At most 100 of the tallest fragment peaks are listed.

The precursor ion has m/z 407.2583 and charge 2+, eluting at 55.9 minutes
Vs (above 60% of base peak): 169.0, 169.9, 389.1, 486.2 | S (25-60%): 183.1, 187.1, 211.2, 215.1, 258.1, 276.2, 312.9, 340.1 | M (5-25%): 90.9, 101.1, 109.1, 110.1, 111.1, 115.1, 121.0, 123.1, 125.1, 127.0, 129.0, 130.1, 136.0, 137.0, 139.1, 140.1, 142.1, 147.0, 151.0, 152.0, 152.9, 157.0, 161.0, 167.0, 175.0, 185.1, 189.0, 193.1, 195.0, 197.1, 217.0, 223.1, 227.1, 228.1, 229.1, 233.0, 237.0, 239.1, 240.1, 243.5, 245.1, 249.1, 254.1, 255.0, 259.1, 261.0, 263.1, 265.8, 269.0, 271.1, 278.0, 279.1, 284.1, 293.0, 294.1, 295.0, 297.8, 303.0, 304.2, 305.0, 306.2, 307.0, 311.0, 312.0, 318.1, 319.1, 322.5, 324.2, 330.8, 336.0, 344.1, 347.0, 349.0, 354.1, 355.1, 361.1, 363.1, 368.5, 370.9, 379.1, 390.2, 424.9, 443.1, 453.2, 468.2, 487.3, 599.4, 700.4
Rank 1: ITLPLEK - secure
Mods: none; Elemental formula: C38H68N8O11; Bond coverage: 6 of 6; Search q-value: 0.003; Precursor neutral mass: 812.502 Da; Specificity: one end was not made by the enzyme
Fragment ions: y1-H2O 129.0 | y1 147.0 | a2 187.1 | b2-H2O 197.1 | b2 215.1 | y2-H2O 258.1 | y2 276.2 | y3 389.1 | y3 isotope 390.2 | y4-H2O 468.2 | y4 486.2 | y4 isotope 487.3 | y5 599.4 | y6 700.4

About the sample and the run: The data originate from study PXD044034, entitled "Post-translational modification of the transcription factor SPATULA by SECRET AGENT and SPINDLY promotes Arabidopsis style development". organism=Arabidopsis thaliana. Enzymatic digestion was performed using trypsin. Acquired on Orbitrap Fusion with HCD. Fragment tolerance: 0.5 m/z.